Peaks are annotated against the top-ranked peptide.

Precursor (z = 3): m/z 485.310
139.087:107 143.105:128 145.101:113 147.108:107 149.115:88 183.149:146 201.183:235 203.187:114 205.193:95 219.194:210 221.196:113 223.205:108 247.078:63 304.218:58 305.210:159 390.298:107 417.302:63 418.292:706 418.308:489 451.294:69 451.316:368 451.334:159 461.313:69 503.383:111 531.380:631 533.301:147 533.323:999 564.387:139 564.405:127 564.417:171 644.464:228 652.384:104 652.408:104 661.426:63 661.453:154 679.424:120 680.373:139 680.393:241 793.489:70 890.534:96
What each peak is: 451.316 is y1 +K[iTRAQ8plex], 564.405 is y2 +L, 679.424 is y3 +D, 418.292 is b1 +[iTRAQ8plex]-L, 531.380 is b2 +I, 644.464 is b3 +L, 890.534 is b5 +MD, 661.426 is y3-H2O, 390.298 is a1, 503.383 is a2, 305.210 is cleaved tag
Best candidate: [iTRAQ8plex]-LILMDLK[iTRAQ8plex]
Reliability: 0.60
Next best: [iTRAQ8plex]-LDFLPLK[iTRAQ8plex], 0.25
More than one sequence is compatible with the scan.
Precursor neutral mass: 1452.908 Da

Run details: The sample derives from Felis catus. Conditions of this sample: time: 7 days post-infection. The protease here was trypsin. Instrument: TripleTOF 5600.